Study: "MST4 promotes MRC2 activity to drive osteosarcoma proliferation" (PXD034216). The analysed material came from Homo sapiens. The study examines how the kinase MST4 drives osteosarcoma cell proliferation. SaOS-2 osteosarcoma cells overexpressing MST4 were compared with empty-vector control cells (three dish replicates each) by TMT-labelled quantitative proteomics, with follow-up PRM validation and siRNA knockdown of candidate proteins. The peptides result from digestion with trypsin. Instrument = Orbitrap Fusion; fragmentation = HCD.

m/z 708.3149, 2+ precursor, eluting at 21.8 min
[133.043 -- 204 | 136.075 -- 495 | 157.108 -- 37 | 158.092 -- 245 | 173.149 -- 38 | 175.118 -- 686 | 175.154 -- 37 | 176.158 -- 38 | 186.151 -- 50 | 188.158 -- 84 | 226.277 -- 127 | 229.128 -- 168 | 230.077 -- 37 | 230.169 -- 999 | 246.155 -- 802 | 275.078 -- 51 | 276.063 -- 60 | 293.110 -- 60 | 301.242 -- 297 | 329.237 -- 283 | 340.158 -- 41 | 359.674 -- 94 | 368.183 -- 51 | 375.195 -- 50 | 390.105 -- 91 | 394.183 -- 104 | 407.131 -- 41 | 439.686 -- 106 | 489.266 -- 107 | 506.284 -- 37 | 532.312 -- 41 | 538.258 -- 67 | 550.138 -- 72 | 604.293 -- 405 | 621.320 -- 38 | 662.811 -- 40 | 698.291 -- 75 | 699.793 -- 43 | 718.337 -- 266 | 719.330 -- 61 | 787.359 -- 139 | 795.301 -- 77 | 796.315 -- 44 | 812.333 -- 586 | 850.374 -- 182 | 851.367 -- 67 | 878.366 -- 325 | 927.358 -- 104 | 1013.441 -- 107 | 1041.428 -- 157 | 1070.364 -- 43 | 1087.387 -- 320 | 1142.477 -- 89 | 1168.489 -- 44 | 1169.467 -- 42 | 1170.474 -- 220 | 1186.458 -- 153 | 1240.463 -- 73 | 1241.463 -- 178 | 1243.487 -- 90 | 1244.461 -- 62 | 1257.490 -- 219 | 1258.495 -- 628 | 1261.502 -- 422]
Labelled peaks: 175.118 y1, 246.155 y2, 375.195 y3, 538.258 y4, 698.291 y5, 812.333 y6, 927.358 y7, 1087.387 y8, 329.237 b1, 489.266 b2, 604.293 b3, 718.337 b4, 878.366 b5, 1041.428 b6, 1170.474 b7, 157.108 y1-H2O, 158.092 y1-NH3, 229.128 y2-NH3, 795.301 y6-NH3, 1070.364 y8-NH3, 301.242 a1, 850.374 a5, 1013.441 a6, 1142.477 a7, 699.793 precursor-NH3^2+, 230.077 internal-DN, 275.078 internal-NC(cam), 276.063 internal-C(cam)D, 293.110 internal-YE, 390.105 internal-C(cam)DN, 550.138 internal-C(cam)DNC(cam), 133.043 immonium C(cam), 136.075 immonium Y, 230.169 tag ion
Call: (tmt)-VC(cam)DNC(cam)YEAR 99%
Chemical formula: C54[13C]4H91N16[15N]O20S2
Theoretical neutral mass: 1414.6172 Da
Intensity explained: 71%
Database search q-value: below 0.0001
Organism: Homo sapiens
Observed mass: 1414.615 Da